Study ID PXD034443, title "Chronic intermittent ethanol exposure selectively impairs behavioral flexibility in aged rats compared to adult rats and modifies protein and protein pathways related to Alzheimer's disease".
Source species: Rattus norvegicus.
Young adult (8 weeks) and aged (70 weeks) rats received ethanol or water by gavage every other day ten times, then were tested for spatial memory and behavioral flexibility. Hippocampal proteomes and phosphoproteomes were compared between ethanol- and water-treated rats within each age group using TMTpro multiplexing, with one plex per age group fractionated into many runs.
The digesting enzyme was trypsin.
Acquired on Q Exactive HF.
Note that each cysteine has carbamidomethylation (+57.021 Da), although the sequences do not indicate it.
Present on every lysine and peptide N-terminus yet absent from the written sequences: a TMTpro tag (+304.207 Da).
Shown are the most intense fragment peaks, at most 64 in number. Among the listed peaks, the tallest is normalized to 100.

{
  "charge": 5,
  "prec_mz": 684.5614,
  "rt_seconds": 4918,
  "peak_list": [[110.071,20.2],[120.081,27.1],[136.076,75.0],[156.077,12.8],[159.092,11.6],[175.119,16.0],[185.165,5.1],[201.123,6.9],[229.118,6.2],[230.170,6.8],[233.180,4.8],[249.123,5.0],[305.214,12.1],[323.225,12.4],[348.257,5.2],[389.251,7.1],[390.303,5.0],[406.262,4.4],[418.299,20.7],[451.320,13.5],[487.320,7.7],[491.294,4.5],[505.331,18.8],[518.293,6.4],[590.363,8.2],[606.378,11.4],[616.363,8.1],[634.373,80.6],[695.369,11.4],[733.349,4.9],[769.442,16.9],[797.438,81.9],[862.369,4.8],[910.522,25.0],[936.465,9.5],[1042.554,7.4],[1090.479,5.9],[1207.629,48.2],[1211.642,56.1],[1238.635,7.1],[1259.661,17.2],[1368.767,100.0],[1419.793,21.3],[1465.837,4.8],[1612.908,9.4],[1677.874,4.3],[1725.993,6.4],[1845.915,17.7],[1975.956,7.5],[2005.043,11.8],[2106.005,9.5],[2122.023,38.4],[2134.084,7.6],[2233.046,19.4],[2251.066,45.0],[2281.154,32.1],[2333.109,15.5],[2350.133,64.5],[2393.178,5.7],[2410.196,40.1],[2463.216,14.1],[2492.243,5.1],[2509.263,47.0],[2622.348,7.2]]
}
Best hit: ISEYIVEFEGNREEPGKWEELTR
Assignment confidence: confident
PTMs: only the fixed ones; Elemental formula: C141[13C]14H238N34[15N]4O48; Precursor error: +0.1 ppm; Intensity explained: 50%; Measured neutral mass: 3417.771 Da; Order not shown by the fragments: G10-R12, P15-E19, L21-T22
Fragment ions: {"immonium F": 120.081, "immonium Y": 136.076, "immonium W": 159.092, "y1": 175.119, "int. VE-CO": 201.123, "int. VE": 229.118, "cleaved tag": 305.214, "y3": 389.251, "a1": 390.303, "b1": 418.299, "b2-H2O": 487.320, "b2": 505.331, "y4": 518.293, "a3": 606.378, "b3-H2O": 616.363, "b3": 634.373, "a4": 769.442, "b4": 797.438, "b5": 910.522, "y9": 1419.793, "y11": 1677.874, "y14": 2005.043, "y15": 2134.084, "y16": 2281.154, "y17-NH3": 2393.178, "y17": 2410.196, "y18-NH3": 2492.243, "y18": 2509.263, "y19": 2622.348}